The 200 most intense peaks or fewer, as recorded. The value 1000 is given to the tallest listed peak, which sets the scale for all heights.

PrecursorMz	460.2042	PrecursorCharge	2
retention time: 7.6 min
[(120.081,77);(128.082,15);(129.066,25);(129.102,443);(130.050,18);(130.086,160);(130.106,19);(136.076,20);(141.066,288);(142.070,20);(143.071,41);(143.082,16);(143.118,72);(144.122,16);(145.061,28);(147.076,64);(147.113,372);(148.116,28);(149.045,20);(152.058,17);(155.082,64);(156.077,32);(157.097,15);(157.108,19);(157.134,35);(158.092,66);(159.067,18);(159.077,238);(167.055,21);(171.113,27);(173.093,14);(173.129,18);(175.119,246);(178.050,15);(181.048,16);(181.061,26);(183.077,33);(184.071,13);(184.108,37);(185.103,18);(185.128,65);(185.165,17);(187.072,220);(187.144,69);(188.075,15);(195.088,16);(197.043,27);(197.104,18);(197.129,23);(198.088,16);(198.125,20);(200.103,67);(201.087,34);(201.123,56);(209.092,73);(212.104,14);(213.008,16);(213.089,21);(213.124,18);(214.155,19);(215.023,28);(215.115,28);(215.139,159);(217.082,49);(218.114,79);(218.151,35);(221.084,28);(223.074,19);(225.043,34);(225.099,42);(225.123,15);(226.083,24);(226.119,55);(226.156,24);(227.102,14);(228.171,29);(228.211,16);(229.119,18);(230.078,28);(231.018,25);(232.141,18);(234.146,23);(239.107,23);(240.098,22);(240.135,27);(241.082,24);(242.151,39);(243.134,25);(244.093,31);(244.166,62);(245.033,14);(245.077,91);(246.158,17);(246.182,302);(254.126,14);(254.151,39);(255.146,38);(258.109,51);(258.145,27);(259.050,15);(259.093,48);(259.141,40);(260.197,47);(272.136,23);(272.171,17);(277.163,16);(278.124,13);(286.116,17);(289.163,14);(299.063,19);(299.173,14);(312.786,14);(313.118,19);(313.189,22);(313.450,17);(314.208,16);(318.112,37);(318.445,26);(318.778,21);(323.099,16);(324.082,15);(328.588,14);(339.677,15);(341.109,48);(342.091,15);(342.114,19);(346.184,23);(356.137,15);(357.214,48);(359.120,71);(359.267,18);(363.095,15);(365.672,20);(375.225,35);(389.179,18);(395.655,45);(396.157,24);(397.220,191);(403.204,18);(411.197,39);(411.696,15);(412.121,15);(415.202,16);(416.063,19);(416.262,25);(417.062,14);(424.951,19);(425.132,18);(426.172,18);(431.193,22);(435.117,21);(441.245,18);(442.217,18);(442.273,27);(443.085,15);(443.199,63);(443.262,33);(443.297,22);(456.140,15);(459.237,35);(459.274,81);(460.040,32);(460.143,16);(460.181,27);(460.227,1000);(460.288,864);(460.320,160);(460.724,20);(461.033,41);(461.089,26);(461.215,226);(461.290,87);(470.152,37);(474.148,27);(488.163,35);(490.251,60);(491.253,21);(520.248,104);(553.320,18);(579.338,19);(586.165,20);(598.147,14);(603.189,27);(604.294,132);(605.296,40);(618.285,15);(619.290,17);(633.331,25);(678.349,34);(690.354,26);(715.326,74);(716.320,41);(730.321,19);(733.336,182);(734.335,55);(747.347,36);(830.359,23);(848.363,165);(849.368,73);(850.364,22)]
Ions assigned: [(147.113, "y1 +K"), (246.182, "y2 +V"), (375.225, "y3 +E"), (490.251, "y4 +D"), (604.294, "y5 +N"), (733.336, "y6 +E"), (848.363, "y7 +D"), (187.072, "b2 +AD"), (129.102, "y1-H2O"), (130.086, "y1-NH3"), (228.171, "y2-H2O"), (357.214, "y3-H2O"), (715.326, "y6-H2O"), (830.359, "y7-H2O"), (159.077, "a2"), (341.109, "int. DEN-H2O"), (359.120, "int. DEN"), (474.148, "int. DEND"), (488.163, "int. ENDE"), (130.106, "y1-H2O isotope"), (148.116, "y1 isotope"), (188.075, "b2 isotope"), (342.114, "int. DEN-H2O isotope"), (491.253, "y4 isotope"), (605.296, "y5 isotope"), (734.335, "y6 isotope"), (849.368, "y7 isotope"), (850.364, "y7 2nd isotope")]
Possible peptides: {"ADENDEVK": "99%"}
Mods: none
Chemical formula: C36H58N10O18
Backbone bonds with an ion: 7 of 7
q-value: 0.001
Protein's organism: Homo sapiens
Precursor neutral mass: 918.394 Da
Order not fixed by the main ion series: none

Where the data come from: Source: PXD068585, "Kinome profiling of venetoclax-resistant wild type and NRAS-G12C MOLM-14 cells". Taxonomy: Homo sapiens. Sample conditions: strain: MOLM-14; material: cells; genotype: NRAS G12C; extract: multiplexed kinase inhibitor bead enrichment. The protease used was trypsin. Peptides were fragmented with HCD and the spectra were recorded on Q Exactive HF.